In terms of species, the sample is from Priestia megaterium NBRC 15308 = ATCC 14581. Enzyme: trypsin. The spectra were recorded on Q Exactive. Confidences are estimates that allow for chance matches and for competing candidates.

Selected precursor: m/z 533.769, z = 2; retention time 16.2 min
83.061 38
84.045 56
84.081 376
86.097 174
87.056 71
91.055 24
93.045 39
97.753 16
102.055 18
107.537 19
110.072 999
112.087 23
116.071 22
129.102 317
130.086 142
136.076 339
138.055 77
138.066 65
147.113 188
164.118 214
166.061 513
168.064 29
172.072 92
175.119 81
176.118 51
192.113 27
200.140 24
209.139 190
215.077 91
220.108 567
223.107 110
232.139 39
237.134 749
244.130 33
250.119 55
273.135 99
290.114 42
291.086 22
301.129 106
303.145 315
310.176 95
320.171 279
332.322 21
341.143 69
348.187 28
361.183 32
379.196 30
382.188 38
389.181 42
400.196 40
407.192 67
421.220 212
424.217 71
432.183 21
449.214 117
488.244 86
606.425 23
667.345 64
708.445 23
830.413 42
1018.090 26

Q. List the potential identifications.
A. VHYSGVNYK - 99%

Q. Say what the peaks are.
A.
| m/z | ion |
|---|---|
| 147.11 | y1 |
| 310.18 | y2 |
| 424.22 | y3 |
| 667.35 | y6 |
| 830.41 | y7 |
| 237.13 | b2 |
| 400.20 | b3 |
| 129.10 | y1-H2O |
| 130.09 | y1-NH3 |
| 407.19 | y3-NH3 |
| 382.19 | b3-H2O |
| 209.14 | a2 |
| 244.13 | int(SGV) |
| 84.08 | immonium K-NH3 |
| 87.06 | immonium N |
| 110.07 | immonium H |
| 136.08 | immonium Y |

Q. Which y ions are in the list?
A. y1, y2, y3, y6 and y7.

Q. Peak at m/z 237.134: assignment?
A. That peak, m/z 237.134, is b2: the first 2 residues (VH), charge 1+.